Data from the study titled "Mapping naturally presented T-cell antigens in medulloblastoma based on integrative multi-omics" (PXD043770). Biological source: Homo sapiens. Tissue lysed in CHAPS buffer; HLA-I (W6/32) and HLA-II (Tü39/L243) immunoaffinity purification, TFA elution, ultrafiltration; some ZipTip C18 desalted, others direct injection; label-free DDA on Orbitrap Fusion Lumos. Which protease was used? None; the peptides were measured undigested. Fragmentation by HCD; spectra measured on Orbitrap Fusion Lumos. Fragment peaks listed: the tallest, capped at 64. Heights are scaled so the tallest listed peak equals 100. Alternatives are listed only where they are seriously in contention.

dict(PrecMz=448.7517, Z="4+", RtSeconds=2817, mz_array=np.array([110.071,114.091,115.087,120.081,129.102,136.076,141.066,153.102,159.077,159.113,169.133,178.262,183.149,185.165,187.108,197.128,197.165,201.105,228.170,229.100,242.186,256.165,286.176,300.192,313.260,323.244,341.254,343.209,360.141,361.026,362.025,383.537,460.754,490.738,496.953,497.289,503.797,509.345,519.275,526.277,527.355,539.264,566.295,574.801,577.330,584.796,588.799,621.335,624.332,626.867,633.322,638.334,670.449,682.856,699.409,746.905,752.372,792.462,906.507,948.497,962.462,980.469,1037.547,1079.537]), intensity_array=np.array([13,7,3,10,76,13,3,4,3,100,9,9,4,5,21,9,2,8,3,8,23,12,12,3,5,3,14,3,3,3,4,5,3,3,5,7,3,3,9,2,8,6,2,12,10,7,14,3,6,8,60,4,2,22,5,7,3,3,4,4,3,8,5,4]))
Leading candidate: SVIKVPMMNSKKYPVA (confidence 99%)
Modified residues: none
Theoretical neutral mass: 1790.9787 Da
Cleavages seen: 10 of 15
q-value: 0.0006
Source protein: Plasma protease C1 inhibitor (SERPING1, P05155)
Protein's organism: Homo sapiens
Precursor neutral mass: 1790.978 Da
Residues whose order the peaks leave open: S1-V2, S10-K11, K12-Y13, P14-A16
Matched peaks: Imm-Y at 136.076; a2 at 159.113; internal VP-CO at 169.133; b2 at 187.108; internal VP at 197.128; internal PM-CO at 201.105; internal KV at 228.170; internal PM at 229.100; internal IK at 242.186; y3 at 286.176; b3 at 300.192; internal VIK at 341.254; internal PMM at 360.141; b5-H2O at 509.345; y9²⁺ at 519.275; b5 at 527.355; y5 at 577.330; y10²⁺ at 584.796; y11²⁺ at 633.322; y12²⁺ at 682.856; y13²⁺ at 746.905; y7 at 792.462; y8 at 906.507; y9 at 1037.547